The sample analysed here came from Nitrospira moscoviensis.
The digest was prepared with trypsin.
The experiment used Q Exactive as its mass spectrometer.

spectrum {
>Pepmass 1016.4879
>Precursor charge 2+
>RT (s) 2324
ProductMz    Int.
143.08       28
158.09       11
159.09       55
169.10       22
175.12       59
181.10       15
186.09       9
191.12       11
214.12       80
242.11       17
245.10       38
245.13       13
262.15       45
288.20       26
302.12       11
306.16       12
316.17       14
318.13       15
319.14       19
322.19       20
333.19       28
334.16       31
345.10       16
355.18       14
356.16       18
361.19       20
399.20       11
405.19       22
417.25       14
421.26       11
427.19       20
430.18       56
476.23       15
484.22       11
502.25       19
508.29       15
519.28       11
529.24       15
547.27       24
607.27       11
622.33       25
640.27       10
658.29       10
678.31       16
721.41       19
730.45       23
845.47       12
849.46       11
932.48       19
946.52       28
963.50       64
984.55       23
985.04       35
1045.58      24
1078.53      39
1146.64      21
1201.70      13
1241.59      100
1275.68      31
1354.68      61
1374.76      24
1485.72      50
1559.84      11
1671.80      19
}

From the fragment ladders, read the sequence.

The precursor at m/z 1016.4879, charge 2+, has a neutral mass of 2030.961 Da.

Here is the y series, read from the C-terminus and starting from water plus a proton (19.018):
y1 175.12: +156.10 = R
y2 322.19: +147.07 = F
y3 421.26: +99.07 = V
y4 508.29: +87.03 = S
y5 622.33: +114.04 = N
y6 721.41: +99.08 = V
y7 849.46: +128.05 = Q
y8 963.50: +114.04 = N
y9 1078.53: +115.03 = D
y10 1241.59: +163.06 = Y
y11 1354.68: +113.09 = L/I
y12 1485.72: +131.04 = M
y13 1671.80: +186.08 = W
Remaining mass between the last y ion and MH+: 360.17 = an unassigned stretch

b series, N-terminal end first, starting from the mass of a proton (1.007):
b2 143.08: +142.07 = a mass that would fit A + A
b3 214.12: +71.04 = A
b4 361.19: +147.07 = F
b5 547.27: +186.08 = W
b6 678.31: +131.04 = M

So far the sequence reads [gap 142.07]AFWMLYDNQVNSVFR, with masses in place of the unread parts. Any L could be I.

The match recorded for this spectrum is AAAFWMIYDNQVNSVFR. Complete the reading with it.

AA weighs 142.074, for the gap of 142.07.
Whole peptide: calculated 2030.967 Da, measured 2030.961.

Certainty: 0.90
Matched peaks: 1241.59 [y10], 214.12 [b3], 963.50 [y8], 1354.68 [y11], 175.12 [y1], 159.09 [immonium W], 1485.72 [y12], 1078.53 [y9], 334.16 [internal-FW], 143.08 [b2], 333.19 [a4], 622.33 [y5], 547.27 [b5], 405.19 [internal-AFW], 322.19 [y2], 361.19 [b4], 1671.80 [y13], 721.41 [y6], 678.31 [b6], 508.29 [y4], 318.13 [internal-WM], 476.23 [internal-AAFW], 306.16 [internal-FW-CO], 519.28 [a5], 421.26 [y3], 849.46 [y7], 158.09 [y1-NH3]